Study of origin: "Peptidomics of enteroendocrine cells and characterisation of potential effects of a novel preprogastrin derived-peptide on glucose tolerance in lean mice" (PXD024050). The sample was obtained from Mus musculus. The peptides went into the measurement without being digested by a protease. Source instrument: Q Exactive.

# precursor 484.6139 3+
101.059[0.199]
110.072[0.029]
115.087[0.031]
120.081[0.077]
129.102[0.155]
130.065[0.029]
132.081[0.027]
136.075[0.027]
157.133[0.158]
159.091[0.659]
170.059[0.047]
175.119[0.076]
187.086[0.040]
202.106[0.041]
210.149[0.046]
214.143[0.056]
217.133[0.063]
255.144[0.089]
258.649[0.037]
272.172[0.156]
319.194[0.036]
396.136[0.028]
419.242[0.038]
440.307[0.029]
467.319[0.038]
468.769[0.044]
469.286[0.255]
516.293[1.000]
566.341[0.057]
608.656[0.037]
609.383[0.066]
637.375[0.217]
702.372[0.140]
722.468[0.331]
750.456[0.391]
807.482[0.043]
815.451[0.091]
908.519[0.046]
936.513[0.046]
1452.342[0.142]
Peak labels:
y1 +R: 175.119
y2 +P: 272.172
y3 +F: 419.242
y4 +P: 516.293
y4^2: 258.649
y5 +W: 702.372
y6 +L: 815.451
b4: 469.286
b5 +P: 566.341
b6 +A: 637.375
b6^2: 319.194
b7 +L: 750.456
b8^2 +W: 468.769
y2-NH3: 255.144
a6: 609.383
a7: 722.468
imm. F: 120.081
imm. W: 159.091
Leading candidate: ARLQPALWPFPR
Chance of being right: 99%
PTMs: none | Calculated mass: 1450.8197 Da | Cleavages seen: 8 of 11 | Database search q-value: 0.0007 | From protein: Beta-hexosaminidase subunit beta (Hexb, P20060) | Residues the ladder does not order: A1-Q4